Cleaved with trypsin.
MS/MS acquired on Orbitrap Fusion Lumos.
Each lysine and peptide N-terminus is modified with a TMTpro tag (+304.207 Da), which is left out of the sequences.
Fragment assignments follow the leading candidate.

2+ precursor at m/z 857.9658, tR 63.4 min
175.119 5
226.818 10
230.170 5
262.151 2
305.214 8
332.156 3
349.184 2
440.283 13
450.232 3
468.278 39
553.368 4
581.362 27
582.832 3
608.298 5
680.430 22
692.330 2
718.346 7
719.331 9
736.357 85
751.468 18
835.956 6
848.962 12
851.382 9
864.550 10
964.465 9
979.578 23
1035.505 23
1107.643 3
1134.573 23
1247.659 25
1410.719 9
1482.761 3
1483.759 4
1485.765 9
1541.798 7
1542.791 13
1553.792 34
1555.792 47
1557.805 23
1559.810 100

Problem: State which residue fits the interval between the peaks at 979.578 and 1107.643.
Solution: The interval measures 128.065 and matches glutamine (Q), residue mass 128.059.

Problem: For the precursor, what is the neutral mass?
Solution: Subtract 1.00728 from the m/z and multiply the result by 2: 1713.917 Da.

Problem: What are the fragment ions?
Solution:
175.119 → y1
262.151 → y2
349.184 → y3
450.232 → y4
608.298 → y6
736.357 → y7
851.382 → y8
964.465 → y9
1035.505 → y10
1134.573 → y11
1247.659 → y12
468.278 → b1
581.362 → b2
680.430 → b3
751.468 → b4
864.550 → b5
979.578 → b6
1107.643 → b7
332.156 → y3-17
718.346 → y7-18
719.331 → y7-17
440.283 → a1
553.368 → a2
848.962 → prec-18^2+
305.214 → whole tag

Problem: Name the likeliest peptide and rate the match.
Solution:
1. YIVALDQGTTSSR 0.99

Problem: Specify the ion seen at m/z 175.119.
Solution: mz=175.119; ion=y1; description=the last residue (R), charge 1+

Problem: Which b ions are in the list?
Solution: b1, b2, b3, b4, b5, b6 and b7.